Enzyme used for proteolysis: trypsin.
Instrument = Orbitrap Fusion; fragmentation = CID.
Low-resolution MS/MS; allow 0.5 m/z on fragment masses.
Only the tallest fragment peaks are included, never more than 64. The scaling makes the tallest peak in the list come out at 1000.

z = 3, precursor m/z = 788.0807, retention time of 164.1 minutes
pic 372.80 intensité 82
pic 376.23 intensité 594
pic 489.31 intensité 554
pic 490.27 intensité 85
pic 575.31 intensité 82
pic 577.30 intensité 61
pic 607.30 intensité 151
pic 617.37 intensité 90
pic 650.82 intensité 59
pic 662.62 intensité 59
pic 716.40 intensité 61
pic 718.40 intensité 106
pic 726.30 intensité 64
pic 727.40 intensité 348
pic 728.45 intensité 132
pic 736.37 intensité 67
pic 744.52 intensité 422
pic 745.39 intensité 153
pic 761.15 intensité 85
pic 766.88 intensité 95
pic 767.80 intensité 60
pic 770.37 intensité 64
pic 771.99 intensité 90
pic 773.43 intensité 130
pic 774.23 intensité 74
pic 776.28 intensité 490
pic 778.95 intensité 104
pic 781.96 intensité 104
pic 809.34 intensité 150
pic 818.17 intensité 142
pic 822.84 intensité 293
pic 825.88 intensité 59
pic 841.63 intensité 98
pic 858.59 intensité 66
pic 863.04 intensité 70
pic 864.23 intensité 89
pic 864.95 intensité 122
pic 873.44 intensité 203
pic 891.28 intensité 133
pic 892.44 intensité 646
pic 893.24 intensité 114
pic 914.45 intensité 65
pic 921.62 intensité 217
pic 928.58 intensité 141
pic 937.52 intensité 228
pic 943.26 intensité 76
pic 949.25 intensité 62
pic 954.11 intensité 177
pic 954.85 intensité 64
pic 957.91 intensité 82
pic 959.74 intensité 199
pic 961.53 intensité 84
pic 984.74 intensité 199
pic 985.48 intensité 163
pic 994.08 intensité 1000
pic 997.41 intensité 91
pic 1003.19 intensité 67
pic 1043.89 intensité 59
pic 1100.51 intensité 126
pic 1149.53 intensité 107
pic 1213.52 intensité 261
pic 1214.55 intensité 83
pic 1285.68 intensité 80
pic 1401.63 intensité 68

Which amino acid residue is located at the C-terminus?
Lysine, written K.

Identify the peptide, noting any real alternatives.
* (tmt)-FSEFSSWISTNETQLK(tmt) 99%

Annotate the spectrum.
376.23: y1; 489.31: y2; 490.27: y2 isotope; 575.31: y8 2+ or b3-H2O; 607.30: b8 2+; 617.37: y3; 650.82: b9 2+; 718.40: y4; 809.34: b5-H2O; 822.84: b12 2+; 873.44: b13 2+; 914.45: b6; 928.58: b14-H2O 2+; 937.52: b14 2+; 961.53: y6; 1100.51: b7; 1149.53: y8; 1213.52: b8; 1214.55: b8 isotope; 1401.63: b10

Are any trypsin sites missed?
No missed cleavages.

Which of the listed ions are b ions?
b6, b7, b8, b9, b10, b12, b13 and b14.

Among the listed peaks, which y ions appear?
y1, y2, y3, y4, y6 and y8.